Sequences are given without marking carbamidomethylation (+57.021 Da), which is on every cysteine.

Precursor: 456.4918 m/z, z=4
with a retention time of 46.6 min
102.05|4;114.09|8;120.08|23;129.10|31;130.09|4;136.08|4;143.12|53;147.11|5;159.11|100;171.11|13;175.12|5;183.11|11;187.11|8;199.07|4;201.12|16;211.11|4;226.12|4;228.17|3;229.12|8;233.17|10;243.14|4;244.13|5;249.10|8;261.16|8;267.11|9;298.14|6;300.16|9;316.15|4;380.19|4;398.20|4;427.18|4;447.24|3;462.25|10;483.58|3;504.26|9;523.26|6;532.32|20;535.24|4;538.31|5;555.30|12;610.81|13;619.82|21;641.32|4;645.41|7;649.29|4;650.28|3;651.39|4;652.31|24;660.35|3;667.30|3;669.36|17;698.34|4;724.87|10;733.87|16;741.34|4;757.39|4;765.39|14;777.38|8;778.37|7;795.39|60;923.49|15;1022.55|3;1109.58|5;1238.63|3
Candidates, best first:
1. SVGLEVESVKPGHGWNK (99%)
Bond coverage: 15 of 16
Peak assignments:
102.05 → E immonium
129.10 → y1-H2O
130.09 → y1-NH3
143.12 → int(GL-CO)
147.11 → y1
159.11 → a2
171.11 → int(GL)
187.11 → b2
201.12 → int(EV-CO)
211.11 → int(EV-H2O)
226.12 → b3-H2O
228.17 → int(VK)
229.12 → int(EV)
243.14 → int(LE)
244.13 → b3
261.16 → y2
298.14 → int(VES-H2O)
300.16 → int(GLE)
316.15 → int(VES)
398.20 → y7 2+
447.24 → y3
462.25 → y8 2+
504.26 → y4
535.24 → int(PGHGW)
555.30 → y10 2+
610.81 → y11-H2O 2+
619.82 → y11 2+
641.32 → y5
649.29 → int(PGHGWN)
660.35 → b13 2+
669.36 → y12 2+
698.34 → y6
724.87 → y13-H2O 2+
733.87 → y13 2+
778.37 → y7-NH3
795.39 → y7
923.49 → y8
1022.55 → y9
1109.58 → y10
1238.63 → y11

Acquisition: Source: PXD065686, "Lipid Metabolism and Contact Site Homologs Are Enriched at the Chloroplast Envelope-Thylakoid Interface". Species sampled: Lathyrus oleraceus. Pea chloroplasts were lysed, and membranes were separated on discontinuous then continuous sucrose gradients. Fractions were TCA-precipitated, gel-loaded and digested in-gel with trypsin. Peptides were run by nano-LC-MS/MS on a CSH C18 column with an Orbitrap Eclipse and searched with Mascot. Sample conditions: material: chloroplast membrane fraction; extract: sucrose gradient membrane fraction, in-gel tryptic digest. The protease here was trypsin. Spectra were acquired on Orbitrap Eclipse.